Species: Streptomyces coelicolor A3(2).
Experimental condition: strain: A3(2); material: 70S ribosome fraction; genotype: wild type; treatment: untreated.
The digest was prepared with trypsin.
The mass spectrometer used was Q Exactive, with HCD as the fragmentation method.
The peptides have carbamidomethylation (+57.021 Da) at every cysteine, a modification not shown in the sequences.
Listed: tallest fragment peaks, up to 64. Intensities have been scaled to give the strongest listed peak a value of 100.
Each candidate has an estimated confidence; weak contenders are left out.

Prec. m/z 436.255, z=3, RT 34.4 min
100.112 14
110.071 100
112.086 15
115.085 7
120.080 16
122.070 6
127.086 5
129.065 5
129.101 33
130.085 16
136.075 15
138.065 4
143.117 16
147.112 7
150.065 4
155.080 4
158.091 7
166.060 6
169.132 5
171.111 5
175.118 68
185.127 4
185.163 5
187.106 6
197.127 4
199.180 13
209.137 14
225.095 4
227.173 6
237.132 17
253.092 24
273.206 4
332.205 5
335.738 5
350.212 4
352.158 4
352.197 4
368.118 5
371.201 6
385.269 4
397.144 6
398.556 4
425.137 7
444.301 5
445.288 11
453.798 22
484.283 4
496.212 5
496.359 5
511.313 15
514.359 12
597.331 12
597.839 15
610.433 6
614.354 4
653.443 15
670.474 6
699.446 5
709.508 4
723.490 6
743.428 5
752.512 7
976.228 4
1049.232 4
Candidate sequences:
#1 LGDDHVLLIRR (confident)
Modified residues: none
Monoisotopic mass: 1305.7517 Da
Matched intensity: 60%
Cleavages seen: 8 of 10
Taxon: Streptomyces coelicolor
Order taken from the database: I9-R10
Peak annotations: 175.118 is y1 | 444.301 is y3 | 670.474 is y5 | 335.738 is y5++ | 385.269 is y6++ | 453.798 is y7++ | 511.313 is y8++ | 597.331 is y10++ | 171.111 is b2 | 158.091 is y1-NH3 | 653.443 is y5-NH3 | 752.512 is y6-NH3 | 445.288 is y7-NH3++ | 143.117 is a2 | 199.180 is internal-LL-CO | 209.137 is internal-HV-CO | 225.095 is internal-DH-CO | 227.173 is internal-LL | 237.132 is internal-HV | 253.092 is internal-DH | 352.158 is internal-DHV | 368.118 is internal-DDH | 425.137 is internal-GDDH | 496.359 is internal-LLIR | 110.071 is immonium H | 112.086 is immonium R-NH3